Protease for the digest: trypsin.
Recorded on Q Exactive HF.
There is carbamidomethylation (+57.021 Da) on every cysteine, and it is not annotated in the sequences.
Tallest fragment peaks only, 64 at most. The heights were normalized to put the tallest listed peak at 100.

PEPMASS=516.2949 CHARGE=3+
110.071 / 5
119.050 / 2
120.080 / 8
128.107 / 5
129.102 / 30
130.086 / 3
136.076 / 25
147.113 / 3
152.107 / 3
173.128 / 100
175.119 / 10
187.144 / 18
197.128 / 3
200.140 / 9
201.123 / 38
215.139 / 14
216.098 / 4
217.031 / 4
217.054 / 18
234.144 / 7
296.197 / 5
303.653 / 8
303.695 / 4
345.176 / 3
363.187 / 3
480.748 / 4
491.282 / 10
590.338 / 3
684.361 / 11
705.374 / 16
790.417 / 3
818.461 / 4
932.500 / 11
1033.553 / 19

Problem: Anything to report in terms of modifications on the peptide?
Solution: No, nothing to report.

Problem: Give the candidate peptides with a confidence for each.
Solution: SLLTVTNIDVKESK, almost certain

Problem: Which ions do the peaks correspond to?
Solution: 129.102 y1-18 | 130.086 y1-17 | 147.113 y1 | 173.128 a2 | 187.144 int LT-28 | 197.128 int LT-18 | 201.123 b2 | 215.139 int LT | 216.098 int TN | 234.144 y2 | 296.197 b3-18 | 345.176 y3-18 | 363.187 y3 | 491.282 y4 | 705.374 y6 | 818.461 y7 | 932.500 y8 | 1033.553 y9

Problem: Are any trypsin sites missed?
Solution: Number missed: 1, directly after K11.